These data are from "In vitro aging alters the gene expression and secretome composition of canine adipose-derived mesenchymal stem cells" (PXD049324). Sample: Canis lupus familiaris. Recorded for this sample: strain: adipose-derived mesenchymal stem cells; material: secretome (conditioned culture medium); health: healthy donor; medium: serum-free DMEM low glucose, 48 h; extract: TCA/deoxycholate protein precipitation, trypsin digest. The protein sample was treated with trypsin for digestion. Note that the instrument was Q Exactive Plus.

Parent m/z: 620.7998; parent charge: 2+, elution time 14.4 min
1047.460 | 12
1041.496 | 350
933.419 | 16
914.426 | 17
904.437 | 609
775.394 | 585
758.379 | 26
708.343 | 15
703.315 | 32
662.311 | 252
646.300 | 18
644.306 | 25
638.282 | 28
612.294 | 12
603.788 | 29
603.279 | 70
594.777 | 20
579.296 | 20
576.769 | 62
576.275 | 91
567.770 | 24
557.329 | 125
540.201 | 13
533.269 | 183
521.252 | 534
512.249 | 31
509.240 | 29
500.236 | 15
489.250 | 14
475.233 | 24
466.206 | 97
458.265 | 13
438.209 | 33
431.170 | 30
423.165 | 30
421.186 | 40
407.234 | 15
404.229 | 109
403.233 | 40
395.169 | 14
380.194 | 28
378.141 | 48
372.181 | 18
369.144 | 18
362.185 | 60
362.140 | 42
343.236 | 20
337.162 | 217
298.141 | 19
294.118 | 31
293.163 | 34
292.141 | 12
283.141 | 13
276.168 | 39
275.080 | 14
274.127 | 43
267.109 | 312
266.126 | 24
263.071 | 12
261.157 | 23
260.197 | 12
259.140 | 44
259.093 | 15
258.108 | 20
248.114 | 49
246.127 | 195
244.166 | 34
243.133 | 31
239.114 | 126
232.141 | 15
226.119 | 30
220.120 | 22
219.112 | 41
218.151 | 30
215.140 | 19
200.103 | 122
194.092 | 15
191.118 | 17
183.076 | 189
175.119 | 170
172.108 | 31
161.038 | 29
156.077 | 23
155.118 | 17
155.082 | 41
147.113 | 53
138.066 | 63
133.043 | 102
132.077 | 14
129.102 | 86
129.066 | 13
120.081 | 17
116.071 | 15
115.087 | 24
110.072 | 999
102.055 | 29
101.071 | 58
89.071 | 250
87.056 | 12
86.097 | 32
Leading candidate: AQHELEEQTR
P(correct): 99%
Molecular formula: C50H81N17O20
Calculated monoisotopic mass: 1239.5844 Da
Precursor error: +0.5 ppm
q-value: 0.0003
From protein: Moesin (MSN, A0A8C0NFX2)
Protein positions: 377-386
Annotation: 175.12: y1, 276.17: y2, 404.23: y3, 533.27: y4, 662.31: y5, 775.39: y6, 904.44: y7, 1041.50: y8, 521.25: y8(2+), 200.10: b2, 337.16: b3, 466.21: b4, 259.14: y2-17, 644.31: y5-18, 512.25: y8-18(2+), 576.28: y9-18(2+), 576.77: y9-17(2+), 183.08: b2-17, 172.11: a2, 438.21: a4, 215.14: EL-28 internal, 239.11: HE-28 internal, 243.13: EL internal, 258.11: EQ internal, 259.09: EE internal, 266.13: QH internal, 267.11: HE internal, 362.19: HEL-18 internal, 380.19: HEL internal, 395.17: QHE internal, 500.24: LEEQ internal, 86.10: immonium L/I, 101.07: immonium Q, 102.06: immonium E, 110.07: immonium H